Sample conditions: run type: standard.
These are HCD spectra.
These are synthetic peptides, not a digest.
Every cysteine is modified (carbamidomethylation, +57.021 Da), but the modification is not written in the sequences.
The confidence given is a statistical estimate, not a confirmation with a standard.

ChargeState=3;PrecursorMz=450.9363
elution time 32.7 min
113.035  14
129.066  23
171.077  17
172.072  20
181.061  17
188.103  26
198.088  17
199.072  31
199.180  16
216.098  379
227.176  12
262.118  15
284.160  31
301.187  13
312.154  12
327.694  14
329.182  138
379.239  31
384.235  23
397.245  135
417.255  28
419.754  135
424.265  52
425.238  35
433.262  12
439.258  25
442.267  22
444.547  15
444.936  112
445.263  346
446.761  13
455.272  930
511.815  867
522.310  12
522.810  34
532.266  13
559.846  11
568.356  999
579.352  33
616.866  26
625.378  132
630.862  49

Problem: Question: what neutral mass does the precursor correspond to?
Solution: Result 1349.787 Da; calc: (m/z − 1.00728) × 3.

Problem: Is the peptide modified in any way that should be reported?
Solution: No, there is none to report.

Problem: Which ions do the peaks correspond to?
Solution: y5(2+) 327.694 | y6(2+) 384.235 | y7(2+) 419.754 | y8(2+) 455.272 | y9(2+) 511.815 | y10(2+) 568.356 | y10(3+) 379.239 | y11(2+) 625.378 | y11(3+) 417.255 | b2 216.098 | b3 329.182 | b4 442.267 | y8-NH3(2+) 446.761 | y10-NH3(2+) 559.846 | y11-NH3(2+) 616.866 | b2-H2O 198.088 | b2-NH3 199.072 | b3-NH3 312.154 | b4-NH3 425.238 | a2 188.103 | a3 301.187 | p-H2O(3+) 444.936 | p-NH3(3+) 445.263 | int. LL-CO 199.180 | int. LL 227.176

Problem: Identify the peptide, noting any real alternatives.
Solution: TNLLAALHRSVR - very strong, 99%